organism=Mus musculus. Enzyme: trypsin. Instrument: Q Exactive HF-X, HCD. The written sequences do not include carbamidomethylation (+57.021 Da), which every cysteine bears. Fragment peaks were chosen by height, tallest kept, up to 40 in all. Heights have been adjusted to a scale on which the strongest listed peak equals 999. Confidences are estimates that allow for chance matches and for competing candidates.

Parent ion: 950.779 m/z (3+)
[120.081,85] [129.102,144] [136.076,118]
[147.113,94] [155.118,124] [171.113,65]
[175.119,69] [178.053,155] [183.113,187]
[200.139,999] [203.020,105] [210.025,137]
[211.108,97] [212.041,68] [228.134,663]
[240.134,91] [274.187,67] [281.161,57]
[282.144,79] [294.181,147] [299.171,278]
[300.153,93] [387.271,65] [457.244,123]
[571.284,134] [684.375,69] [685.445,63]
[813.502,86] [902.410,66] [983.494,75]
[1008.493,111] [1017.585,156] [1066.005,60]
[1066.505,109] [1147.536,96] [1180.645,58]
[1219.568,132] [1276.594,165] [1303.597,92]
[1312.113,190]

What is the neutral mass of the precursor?
First m/z − 1.00728, then × 3: 2849.315 Da.

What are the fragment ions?
| m/z | ion |
|---|---|
| 147.113 | y1 |
| 294.181 | y2 |
| 457.244 | y3 |
| 571.284 | y4 |
| 684.375 | y5 |
| 983.494 | y8 |
| 902.410 | y14²⁺ |
| 1008.493 | y16²⁺ |
| 1066.005 | y17²⁺ |
| 1147.536 | y18²⁺ |
| 1219.568 | y20²⁺ |
| 1276.594 | y21²⁺ |
| 1312.113 | y22²⁺ |
| 228.134 | b2 |
| 299.171 | b3 |
| 129.102 | y1-H2O |
| 1303.597 | y22-NH3²⁺ |
| 211.108 | b2-NH3 |
| 281.161 | b3-H2O |
| 282.144 | b3-NH3 |
| 200.139 | a2 |
| 120.081 | imm F |
| 136.076 | imm Y |
| 1066.505 | y17²⁺ M+1 |

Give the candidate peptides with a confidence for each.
{"NLANGSYDLVNRDFCQGNQLNYFK": "high, 99%"}

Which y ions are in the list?
y1, y2, y3, y4, y5, y8, y14, y16, y17, y18, y20, y21 and y22.

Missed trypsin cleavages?
1 left uncut: after R12.

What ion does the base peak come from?
The identity of the m/z 200.139 peak is a2: the first 2 residues (NL), charge 1+, minus CO.

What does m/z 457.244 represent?
m/z 457.244: y3, the last 3 residues (YFK), charge 1+.